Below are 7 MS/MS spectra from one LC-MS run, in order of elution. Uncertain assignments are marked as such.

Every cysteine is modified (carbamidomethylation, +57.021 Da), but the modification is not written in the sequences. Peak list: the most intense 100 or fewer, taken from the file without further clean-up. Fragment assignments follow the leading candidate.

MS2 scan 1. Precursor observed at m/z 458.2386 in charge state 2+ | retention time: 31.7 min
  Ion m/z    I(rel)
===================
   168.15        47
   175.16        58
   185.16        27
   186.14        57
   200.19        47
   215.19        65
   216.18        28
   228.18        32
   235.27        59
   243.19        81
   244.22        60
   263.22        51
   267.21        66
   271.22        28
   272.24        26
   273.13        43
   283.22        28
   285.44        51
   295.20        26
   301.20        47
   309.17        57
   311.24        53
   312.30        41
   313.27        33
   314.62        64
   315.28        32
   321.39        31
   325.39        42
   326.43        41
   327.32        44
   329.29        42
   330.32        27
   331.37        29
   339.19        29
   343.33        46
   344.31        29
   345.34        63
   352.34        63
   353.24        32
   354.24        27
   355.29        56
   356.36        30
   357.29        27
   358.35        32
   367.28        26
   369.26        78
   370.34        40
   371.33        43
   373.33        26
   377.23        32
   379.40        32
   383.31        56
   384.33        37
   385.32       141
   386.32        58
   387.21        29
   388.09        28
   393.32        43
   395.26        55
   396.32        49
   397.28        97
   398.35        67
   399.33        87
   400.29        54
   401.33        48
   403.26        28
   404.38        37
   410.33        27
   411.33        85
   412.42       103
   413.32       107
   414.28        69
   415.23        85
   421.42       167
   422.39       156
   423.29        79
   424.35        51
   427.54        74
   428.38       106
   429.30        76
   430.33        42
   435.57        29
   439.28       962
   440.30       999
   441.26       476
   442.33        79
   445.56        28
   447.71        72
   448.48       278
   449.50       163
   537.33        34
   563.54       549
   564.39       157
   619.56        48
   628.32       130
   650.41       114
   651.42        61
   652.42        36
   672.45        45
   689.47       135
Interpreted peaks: 175.16 = y1 +R, 186.14 = b2 +GK, 243.19 = b3 +G, 415.23 = b5 +DG, 168.15 = b2-H2O, 397.28 = b5-H2O, 215.19 = a3
Interpretation: GKGDGVPER picked at isotope +1, speculative, 20% / DVKEM[+15.9949]FK picked at isotope +3, speculative, 20% / something else, tentative, 60%
The evidence is split between these peptides.

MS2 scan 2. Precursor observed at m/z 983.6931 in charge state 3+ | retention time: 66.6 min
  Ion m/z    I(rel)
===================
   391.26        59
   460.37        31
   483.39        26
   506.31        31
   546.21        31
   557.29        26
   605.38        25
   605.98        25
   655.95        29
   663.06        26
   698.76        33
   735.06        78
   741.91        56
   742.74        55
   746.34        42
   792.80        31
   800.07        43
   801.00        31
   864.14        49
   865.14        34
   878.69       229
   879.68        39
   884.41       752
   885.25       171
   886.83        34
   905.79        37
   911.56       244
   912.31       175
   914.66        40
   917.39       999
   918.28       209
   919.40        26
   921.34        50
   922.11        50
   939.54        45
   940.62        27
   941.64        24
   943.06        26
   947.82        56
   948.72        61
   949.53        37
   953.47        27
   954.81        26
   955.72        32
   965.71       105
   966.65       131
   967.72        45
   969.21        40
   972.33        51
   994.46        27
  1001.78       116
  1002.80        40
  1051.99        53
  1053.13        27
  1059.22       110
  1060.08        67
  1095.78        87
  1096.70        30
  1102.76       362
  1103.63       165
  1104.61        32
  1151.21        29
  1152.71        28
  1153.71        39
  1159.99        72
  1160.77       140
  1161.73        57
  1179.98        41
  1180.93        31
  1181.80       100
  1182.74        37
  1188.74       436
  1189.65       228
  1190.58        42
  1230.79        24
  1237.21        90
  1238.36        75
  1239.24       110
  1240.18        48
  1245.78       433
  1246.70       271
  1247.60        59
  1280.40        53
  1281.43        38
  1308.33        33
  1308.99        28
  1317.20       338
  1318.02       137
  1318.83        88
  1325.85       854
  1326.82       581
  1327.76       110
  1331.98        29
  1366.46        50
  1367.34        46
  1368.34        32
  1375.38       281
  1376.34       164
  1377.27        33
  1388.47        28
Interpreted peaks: none
Interpretation: no peptide assigned

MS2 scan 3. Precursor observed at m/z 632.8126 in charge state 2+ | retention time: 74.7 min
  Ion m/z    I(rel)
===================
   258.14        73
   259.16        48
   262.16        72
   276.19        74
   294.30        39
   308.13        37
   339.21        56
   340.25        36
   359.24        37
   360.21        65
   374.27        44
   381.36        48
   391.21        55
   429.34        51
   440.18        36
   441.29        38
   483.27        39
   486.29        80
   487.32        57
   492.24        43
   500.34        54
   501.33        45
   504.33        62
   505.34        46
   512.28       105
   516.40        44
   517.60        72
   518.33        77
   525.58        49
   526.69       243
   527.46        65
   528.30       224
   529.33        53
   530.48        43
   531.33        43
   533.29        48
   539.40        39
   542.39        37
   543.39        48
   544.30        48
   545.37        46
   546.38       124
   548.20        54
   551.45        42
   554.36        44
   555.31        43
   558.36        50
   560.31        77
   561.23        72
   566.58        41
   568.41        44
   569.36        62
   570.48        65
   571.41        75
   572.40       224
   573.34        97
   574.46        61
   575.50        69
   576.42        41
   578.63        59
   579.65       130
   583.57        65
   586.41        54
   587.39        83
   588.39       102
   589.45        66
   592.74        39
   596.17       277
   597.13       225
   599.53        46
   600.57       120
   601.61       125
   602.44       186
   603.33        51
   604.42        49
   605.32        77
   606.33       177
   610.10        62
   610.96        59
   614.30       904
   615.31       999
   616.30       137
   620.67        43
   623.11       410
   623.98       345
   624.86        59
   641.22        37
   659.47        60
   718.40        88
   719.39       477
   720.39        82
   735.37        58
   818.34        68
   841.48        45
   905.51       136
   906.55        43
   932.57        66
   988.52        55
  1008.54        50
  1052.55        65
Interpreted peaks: 262.16 = y2 +SR, 492.24 = y4 +DN[+0.9840], 606.33 = y5 +N, 719.39 = y6 +L, 905.51 = y8 +SV, 1052.55 = y9 +M[+15.9949], 526.69 = y9++, 546.38 = b5, 659.47 = b6 +L, 359.24 = y3-H2O, 588.39 = y5-H2O, 429.34 = b4-H2O, 528.30 = b5-H2O, 529.33 = b5-H2O 13C, 720.39 = y6 13C, 906.55 = y8 13C
Interpretation: VLM[+15.9949]SVLNDN[+0.9840]SR, fair, 80% / VLM[+15.9949]SVLN[+0.9840]DNSR, speculative, 15%
Positional isomers that this scan does not fully resolve.
Protein's organism: Homo sapiens

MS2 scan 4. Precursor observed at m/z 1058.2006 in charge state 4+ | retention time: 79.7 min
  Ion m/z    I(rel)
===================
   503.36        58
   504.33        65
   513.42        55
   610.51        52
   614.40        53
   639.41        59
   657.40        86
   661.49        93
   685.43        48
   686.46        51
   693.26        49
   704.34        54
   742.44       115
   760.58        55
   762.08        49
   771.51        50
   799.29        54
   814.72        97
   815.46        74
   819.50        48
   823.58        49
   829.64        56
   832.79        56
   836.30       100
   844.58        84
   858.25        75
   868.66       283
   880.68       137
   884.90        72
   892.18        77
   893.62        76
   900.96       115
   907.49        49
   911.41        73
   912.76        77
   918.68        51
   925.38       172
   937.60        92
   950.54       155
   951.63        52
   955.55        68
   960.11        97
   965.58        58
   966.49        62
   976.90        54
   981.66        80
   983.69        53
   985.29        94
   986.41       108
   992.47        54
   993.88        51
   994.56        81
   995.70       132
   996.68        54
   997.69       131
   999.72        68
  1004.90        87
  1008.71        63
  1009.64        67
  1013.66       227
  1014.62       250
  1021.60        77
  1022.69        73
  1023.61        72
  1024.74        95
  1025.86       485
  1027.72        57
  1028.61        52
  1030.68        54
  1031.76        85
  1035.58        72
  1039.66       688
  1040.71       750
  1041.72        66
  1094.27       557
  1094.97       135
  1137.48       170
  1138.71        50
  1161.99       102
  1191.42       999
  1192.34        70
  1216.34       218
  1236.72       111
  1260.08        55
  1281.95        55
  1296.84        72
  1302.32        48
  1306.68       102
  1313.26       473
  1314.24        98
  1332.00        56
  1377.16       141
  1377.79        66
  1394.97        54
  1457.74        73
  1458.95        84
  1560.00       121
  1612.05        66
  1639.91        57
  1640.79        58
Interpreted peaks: none
Interpretation: unassigned

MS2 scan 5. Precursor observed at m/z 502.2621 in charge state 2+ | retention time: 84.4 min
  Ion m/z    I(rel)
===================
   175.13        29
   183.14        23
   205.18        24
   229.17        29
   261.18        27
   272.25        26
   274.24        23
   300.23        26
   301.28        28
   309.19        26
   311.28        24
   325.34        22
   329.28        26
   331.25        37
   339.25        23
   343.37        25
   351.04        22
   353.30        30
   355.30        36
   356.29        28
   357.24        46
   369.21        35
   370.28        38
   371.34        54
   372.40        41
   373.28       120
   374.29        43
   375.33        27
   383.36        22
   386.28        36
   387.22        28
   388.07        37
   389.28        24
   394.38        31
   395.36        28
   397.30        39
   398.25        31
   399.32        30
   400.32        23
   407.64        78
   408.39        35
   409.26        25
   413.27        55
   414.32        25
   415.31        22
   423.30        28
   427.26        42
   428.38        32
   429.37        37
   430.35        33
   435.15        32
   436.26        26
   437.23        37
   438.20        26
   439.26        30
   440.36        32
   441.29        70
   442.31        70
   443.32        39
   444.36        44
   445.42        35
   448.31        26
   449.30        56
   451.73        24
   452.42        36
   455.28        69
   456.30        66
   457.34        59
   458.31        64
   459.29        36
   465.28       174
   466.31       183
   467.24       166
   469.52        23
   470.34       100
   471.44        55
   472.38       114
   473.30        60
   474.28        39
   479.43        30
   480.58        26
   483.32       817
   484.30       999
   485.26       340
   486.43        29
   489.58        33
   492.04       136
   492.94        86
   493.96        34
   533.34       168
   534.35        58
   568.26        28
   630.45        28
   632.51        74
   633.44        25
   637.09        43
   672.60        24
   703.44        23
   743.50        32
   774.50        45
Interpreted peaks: 175.13 = y1 +R, 386.28 = y3 +NP, 533.34 = y4 +F, 774.50 = y7 +AAV, 229.17 = b2 +ID, 300.23 = b3 +A, 371.34 = b4 +A, 470.34 = b5 +V, 534.35 = y4 13C
Interpretation: IDAAVFNPR picked at isotope +1, speculative, 35% / IDAAVFN[+0.9840]PR, speculative, 25% / something else, tentative, 40%
The extra dalton could be deamidation or an isotope peak.

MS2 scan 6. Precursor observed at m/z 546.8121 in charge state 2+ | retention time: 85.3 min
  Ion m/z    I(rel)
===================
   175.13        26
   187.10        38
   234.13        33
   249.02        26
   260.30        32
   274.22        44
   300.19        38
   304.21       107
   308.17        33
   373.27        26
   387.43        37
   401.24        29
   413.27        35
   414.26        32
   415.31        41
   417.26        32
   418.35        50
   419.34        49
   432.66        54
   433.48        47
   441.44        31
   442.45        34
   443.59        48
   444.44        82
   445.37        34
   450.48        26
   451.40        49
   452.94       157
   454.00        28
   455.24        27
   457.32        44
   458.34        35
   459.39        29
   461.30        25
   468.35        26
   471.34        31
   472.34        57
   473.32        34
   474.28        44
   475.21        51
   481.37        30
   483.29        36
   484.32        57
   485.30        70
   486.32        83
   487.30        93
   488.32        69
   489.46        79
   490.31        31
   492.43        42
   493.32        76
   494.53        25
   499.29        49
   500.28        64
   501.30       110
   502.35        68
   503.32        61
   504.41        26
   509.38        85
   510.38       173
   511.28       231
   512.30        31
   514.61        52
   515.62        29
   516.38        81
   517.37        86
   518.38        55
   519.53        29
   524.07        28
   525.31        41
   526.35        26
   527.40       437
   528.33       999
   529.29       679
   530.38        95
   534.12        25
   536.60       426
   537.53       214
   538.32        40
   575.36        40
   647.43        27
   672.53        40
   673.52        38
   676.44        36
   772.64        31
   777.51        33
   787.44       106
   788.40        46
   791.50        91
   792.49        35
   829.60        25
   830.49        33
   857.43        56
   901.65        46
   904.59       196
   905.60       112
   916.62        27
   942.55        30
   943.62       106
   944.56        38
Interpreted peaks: 260.30 = y2 +LK, 373.27 = y3 +I, 300.19 = b3 +EVA, 830.49 = b9, 942.55 = y10-H2O, 511.28 = b6-H2O, 501.30 = a6, 943.62 = b10 or y10-NH3, 536.60 = p-H2O++, 512.30 = b6-H2O 13C
Interpretation: EVAATGTSILK picked at isotope +3, tentative, 40% / something else, tentative, 60%

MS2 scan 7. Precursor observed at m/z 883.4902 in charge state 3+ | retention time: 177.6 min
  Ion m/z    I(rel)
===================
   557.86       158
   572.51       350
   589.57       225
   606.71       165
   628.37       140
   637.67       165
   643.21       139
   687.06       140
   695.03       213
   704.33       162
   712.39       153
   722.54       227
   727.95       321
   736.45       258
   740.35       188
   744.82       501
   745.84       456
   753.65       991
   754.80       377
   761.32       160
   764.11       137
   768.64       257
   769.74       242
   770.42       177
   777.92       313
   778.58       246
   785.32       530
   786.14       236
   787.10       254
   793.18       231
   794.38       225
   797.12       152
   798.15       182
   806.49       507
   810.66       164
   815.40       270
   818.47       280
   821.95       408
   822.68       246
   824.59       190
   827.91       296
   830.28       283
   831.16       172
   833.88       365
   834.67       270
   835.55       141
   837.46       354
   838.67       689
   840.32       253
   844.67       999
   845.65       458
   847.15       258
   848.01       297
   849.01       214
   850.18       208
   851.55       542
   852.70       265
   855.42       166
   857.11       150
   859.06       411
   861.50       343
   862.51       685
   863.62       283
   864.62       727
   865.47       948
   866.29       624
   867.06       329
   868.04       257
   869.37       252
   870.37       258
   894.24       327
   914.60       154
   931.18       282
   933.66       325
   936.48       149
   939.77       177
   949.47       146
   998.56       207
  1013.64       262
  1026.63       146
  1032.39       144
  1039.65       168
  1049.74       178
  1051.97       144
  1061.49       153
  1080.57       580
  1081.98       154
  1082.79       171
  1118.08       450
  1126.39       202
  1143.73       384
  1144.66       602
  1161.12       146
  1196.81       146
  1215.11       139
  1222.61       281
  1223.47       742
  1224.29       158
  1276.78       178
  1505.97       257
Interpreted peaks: none
Interpretation: no reliable match

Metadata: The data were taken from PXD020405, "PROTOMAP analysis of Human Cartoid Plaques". The sample was prepared from Homo sapiens. The study compares the proteome of ruptured (ulcerated) regions of human carotid atherosclerotic plaques with stable plaque tissue from the same specimens, using the PROTOMAP approach. Recorded for this sample: material: carotid atherosclerotic plaque tissue; clinical group: carotid atherosclerosis; method: SDS-PAGE in-gel tryptic digest, label-free LC-MS/MS; fraction: gel band 5. Proteins were cut into peptides with trypsin. Tandem mass spectra were obtained by CID. Expect fragment mass errors of up to 0.5 m/z.